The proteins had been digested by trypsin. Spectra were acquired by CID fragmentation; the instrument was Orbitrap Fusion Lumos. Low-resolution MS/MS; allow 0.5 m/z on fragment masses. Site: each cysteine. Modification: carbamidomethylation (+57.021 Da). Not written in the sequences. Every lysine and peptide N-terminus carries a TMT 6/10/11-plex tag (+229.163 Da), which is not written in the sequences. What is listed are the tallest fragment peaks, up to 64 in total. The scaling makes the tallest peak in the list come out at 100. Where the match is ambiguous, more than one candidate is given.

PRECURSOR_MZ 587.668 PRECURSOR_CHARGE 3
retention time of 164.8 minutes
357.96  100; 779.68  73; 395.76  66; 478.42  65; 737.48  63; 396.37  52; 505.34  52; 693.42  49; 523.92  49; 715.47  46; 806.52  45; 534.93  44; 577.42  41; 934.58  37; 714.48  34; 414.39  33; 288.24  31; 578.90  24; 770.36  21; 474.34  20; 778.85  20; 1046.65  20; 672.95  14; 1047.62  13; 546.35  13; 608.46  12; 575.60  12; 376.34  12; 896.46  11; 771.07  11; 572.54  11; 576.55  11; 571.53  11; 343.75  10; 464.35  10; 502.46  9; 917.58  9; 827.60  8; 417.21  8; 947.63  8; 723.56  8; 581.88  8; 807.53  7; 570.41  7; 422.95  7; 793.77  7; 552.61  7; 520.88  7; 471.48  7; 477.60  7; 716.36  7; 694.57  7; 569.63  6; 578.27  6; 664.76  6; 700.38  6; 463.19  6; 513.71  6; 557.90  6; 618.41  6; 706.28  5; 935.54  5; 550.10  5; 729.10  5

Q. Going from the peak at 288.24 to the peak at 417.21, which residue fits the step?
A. Gap: 128.97 | Match: glutamate (E) | Residue mass: 129.04

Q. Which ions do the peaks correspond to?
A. [(288.24, "y2 +LR"), (417.21, "y3 +E"), (546.35, "y4 +E"), (693.42, "y5 +F"), (806.52, "y6 +L"), (934.58, "y7 +Q"), (395.76, "y9+++ +HL"), (414.39, "b2 +AI"), (577.42, "b3 +Y"), (714.48, "b4 +H"), (357.96, "b4++"), (827.60, "b5 +L"), (478.42, "b6++ +Q"), (534.93, "b7++ +L"), (608.46, "b8++ +F"), (672.95, "b9++ +E"), (737.48, "b10++ +E"), (917.58, "y7-NH3"), (396.37, "b2-H2O"), (578.27, "b3 isotope"), (694.57, "y5 isotope"), (807.53, "y6 isotope"), (935.54, "y7 isotope")]

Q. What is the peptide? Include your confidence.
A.
1. AIYHLQLFEELR: very high

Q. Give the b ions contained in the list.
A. b2, b3, b4, b5, b6, b7, b8, b9 and b10.